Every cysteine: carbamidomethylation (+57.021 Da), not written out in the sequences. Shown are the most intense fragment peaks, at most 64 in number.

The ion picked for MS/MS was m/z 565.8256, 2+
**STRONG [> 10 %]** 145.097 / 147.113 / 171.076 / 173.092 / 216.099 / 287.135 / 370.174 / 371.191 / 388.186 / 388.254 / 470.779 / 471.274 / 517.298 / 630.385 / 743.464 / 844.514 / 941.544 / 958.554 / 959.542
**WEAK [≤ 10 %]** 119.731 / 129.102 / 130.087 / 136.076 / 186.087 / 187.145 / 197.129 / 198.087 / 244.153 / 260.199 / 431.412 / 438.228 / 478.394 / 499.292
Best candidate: TANTILEQIK, 99%
Modified residues: none
Mass error: +2.1 ppm
Cleavages seen: 8 of 9
Source protein: Apolipoprotein B-100 (BV898_00099, A0A1W0XEP6)
Position in protein: 3041-3050
Taxon: Hypsibius exemplaris
Neutral mass: 1129.637 Da
Stretches of unproven order: T1-A2
Peak labels: y1 (147.113), y2 (260.199), y3 (388.254), y4 (517.298), y5 (630.385), y6 (743.464), y7 (844.514), y8 (958.554), b2 (173.092), b3 (287.135), b4 (388.186), y1-H2O (129.102), y1-NH3 (130.087), y4-H2O (499.292), y8-NH3 (941.544), y8-H2O(2+) (470.779), y8-NH3(2+) (471.274), b4-H2O (370.174), a2 (145.097), internal AN (186.087), internal NT-H2O (198.087), internal NT (216.099), internal LEQ (371.191)

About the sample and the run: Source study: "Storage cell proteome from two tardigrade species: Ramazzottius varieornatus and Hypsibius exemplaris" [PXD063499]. Species listed for the study: Ramazzottius varieornatus and Hypsibius exemplaris. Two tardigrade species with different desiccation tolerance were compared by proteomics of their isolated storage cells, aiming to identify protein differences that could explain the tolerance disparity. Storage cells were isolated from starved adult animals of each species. Storage cells from 100 starved adults per replicate isolated in HBSS, filtered (35 µm), processed with iST kit (lysis, trypsin digestion); nanoLC C18 120 min gradient, Orbitrap Exploris 480 with FAIMS (CV -45/-60), DDA HCD. Conditions of this sample: material: storage cells; treatment: starved 48 h. Enzyme: trypsin. Instrument used: Orbitrap Exploris 480. Fragmentation used: HCD.